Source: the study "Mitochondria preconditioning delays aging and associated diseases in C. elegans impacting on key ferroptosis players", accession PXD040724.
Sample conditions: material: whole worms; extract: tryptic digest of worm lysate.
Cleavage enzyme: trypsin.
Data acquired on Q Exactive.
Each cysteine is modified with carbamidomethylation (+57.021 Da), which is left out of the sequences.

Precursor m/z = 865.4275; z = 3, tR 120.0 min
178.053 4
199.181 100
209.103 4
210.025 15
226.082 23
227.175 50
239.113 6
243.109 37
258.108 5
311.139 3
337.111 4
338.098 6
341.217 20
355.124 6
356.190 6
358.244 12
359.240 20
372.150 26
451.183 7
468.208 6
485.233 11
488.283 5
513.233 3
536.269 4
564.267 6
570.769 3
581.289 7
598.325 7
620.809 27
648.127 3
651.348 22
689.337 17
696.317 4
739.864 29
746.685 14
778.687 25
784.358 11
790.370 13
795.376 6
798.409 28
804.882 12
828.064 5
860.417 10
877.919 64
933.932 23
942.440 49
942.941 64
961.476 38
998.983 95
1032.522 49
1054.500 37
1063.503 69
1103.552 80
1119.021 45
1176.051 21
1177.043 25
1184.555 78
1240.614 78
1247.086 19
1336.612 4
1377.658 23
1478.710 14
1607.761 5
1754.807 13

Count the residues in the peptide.
21 residues.

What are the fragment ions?
a2 (199.181) | int(HA) (209.103) | b2 (227.175) | int(TH) (239.113) | int(NQ) (243.109) | int(QE) (258.108) | int(YF) (311.139) | b3 (341.217) | int(LNQ) (356.190) | y3 (359.240) | int(NQE) (372.150) | int(LNQE) (485.233) | y4 (488.283) | b5-NH3 (581.289) | b5 (598.325) | y10^2 (620.809) | y5 (651.348) | y11^2 (689.337) | y12^2 (739.864) | y13-H2O^2 (795.376) | y6 (798.409) | y14^2 (877.919) | y15-NH3^2 (933.932) | y15^2 (942.440) | y15^2 iso1 (942.941) | y7 (961.476) | y16^2 (998.983) | y8 (1032.522) | y17-H2O^2 (1054.500) | y17^2 (1063.503) | y9 (1103.552) | y18-NH3^2 (1119.021) | y19-NH3^2 (1176.051) | y19^2 (1184.555) | y10 (1240.614) | y11 (1377.658) | y12 (1478.710) | y13 (1607.761)

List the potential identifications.
LLNQELEFETHHAAYFYEAIR 99%

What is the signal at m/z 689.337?
You are looking at y11^2 at m/z 689.337, which corresponds to the last 11 residues (HHAAYFYEAIR), charge 2+.